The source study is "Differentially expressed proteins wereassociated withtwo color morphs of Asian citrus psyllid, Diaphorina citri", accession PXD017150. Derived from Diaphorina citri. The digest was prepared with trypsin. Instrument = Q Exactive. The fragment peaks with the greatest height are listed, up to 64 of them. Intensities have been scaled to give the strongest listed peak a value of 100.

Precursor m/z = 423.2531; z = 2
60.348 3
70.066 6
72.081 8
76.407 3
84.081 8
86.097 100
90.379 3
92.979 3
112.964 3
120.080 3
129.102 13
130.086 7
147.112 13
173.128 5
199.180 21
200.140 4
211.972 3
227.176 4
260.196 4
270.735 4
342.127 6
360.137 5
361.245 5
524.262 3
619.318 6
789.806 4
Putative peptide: LLEETIK [95%]
Modifications: none | Elemental formula: C38H68N8O13 | Precursor mass error: +1.3 ppm | Intensity explained: 78% | Measured neutral mass: 844.492 Da | Order taken from the database: none
Annotated peaks: imm. K-NH3 at 84.081; imm. L/I at 86.097; y_1-H2O at 129.102; y_1-NH3 at 130.086; y_1 at 147.112; a_2 at 199.180; b_2 at 227.176; y_2 at 260.196; int. EET-H2O at 342.127; int. EET at 360.137; y_3 at 361.245; y_5 at 619.318